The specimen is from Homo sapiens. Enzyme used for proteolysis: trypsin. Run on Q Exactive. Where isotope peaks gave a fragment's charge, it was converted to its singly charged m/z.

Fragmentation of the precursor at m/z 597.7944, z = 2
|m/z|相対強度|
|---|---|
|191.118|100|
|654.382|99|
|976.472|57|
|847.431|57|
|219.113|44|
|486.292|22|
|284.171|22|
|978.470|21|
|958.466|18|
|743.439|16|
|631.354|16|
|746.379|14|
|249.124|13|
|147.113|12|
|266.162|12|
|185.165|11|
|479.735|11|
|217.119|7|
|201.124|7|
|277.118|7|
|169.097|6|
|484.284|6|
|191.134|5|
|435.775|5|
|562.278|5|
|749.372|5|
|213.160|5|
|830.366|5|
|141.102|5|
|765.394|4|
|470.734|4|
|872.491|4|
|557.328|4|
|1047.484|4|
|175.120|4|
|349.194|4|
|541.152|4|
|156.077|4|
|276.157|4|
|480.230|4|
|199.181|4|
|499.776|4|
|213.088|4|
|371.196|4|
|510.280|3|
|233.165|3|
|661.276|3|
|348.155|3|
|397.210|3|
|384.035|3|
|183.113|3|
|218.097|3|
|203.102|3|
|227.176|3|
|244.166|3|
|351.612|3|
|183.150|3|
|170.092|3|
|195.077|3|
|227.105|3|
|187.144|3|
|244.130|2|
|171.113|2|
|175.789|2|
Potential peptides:
#1 AFETDFTVHK (99%)
Mods: none
Elemental formula: C55H79N13O17
Calculated mass: 1193.5717 Da
Mass error: +2.1 ppm
Backbone bonds with an ion: 8 of 9
Protein's organism: Homo sapiens
Specificity: one end was not made by the enzyme
Peaks accounted for: 191.118 = a2 | 976.472 = y8 | 847.431 = y7 | 219.113 = b2 | 284.171 = y2 | 958.466 = y8-H2O | 631.354 = y5 | 746.379 = y6 | 249.124 = internal FT | 147.113 = y1 | 266.162 = y2-H2O | 479.735 = y8-H2O²⁺ | 201.124 = internal TV | 277.118 = internal FE | 484.284 = y4 | 562.278 = y9²⁺ | 480.230 = y8-NH3²⁺ | 348.155 = b3 | 183.113 = internal TV-H2O